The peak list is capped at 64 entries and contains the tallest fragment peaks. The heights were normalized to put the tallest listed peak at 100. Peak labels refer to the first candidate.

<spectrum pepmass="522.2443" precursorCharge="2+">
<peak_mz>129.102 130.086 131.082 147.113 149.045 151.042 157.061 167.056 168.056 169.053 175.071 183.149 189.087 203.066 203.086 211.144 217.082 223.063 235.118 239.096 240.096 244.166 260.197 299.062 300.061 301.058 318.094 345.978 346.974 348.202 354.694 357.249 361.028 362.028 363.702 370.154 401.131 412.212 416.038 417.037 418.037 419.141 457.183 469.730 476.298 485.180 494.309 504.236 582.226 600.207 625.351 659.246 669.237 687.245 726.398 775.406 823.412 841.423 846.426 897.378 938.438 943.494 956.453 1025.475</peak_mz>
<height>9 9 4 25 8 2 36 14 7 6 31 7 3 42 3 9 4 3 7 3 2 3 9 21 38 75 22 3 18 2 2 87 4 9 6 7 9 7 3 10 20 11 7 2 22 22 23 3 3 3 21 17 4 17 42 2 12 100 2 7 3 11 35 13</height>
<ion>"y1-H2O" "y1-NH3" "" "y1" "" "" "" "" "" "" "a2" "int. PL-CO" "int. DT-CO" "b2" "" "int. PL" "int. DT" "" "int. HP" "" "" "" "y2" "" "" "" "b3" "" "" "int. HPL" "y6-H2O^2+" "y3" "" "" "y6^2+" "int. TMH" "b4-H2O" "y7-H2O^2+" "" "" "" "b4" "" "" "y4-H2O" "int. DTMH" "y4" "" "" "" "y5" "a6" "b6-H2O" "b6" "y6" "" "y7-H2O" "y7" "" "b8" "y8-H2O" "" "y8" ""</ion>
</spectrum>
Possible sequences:
* SDDTMHPLK - confident, 99%
Molecular formula: C43H70N12O16S | Intensity explained: 65% | Species: Trichoplusia ni | Stretches of unproven order: none

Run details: The study covers Spodoptera frugiperda and Trichoplusia ni. Experimental condition: strain: High Five; material: cells; extract: tryptic peptides, high pH reversed-phase prefractionated; method: MaxQuant Andromeda peak list, HCD FTMS. enzyme=trypsin. The software merged each recognised isotope cluster into one peak at charge 1.